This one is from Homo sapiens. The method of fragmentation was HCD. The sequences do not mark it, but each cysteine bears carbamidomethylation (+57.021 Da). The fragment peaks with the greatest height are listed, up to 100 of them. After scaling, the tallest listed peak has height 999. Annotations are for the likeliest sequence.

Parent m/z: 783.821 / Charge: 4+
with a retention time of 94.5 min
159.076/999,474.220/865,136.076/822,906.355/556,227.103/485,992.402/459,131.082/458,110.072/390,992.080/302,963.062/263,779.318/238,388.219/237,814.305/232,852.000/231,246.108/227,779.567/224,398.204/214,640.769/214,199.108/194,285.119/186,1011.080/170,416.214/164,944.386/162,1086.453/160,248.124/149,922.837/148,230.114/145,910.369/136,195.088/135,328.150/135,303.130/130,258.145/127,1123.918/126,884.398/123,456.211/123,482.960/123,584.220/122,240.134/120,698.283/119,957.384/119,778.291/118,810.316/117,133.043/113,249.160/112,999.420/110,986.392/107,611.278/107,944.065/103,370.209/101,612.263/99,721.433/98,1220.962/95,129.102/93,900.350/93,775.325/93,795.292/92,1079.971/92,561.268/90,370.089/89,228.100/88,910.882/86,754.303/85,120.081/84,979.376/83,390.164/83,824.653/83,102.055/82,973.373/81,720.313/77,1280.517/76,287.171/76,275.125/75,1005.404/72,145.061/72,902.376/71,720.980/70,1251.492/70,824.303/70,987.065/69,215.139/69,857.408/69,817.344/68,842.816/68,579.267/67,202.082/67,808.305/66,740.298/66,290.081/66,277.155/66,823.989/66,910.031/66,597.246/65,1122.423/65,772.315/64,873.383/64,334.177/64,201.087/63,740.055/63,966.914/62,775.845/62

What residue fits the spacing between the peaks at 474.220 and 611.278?
With a residue mass of 137.059, histidine (H) matches the gap of 137.058.

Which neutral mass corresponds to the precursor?
From (m/z − 1.00728) × 4 we get 3131.255 Da.

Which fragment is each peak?
248.124	y3
474.220	y5
611.278	y6
884.398	y8
999.420	y9
1086.453	y10
612.263	y11^2+
640.769	y12^2+
698.283	y13^2+
778.291	y14^2+
842.816	y15^2+
922.837	y16^2+
979.376	y17^2+
1123.918	y19^2+
795.292	y20^3+
1220.962	y21^2+
814.305	y21^3+
852.000	y22^3+
906.355	y23^3+
963.062	y25^3+
1011.080	y27^3+
159.076	b2
246.108	b3
303.130	b4
416.214	b5
230.114	y3-H2O
456.211	y5-H2O
228.100	b3-H2O
285.119	b4-H2O
398.204	b5-H2O
561.268	b6-H2O
131.082	a2
388.219	a5
779.318	parent-H2O^4+
779.567	parent-NH3^4+
145.061	GS internal
195.088	GH internal
199.108	PE-CO internal
202.082	GSG internal
227.103	PE internal
240.134	SGL-H2O internal
249.160	LY-CO internal
258.145	SGL internal
277.155	LY internal
290.081	CE internal
328.150	PET internal
334.177	GLY internal
102.055	Imm-E
110.072	Imm-H
133.043	Imm-C(cam)
136.076	Imm-Y

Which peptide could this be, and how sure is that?
1) TGSGLYLGHCELCECN(+0.98)GHSDLCHPETGA [99%]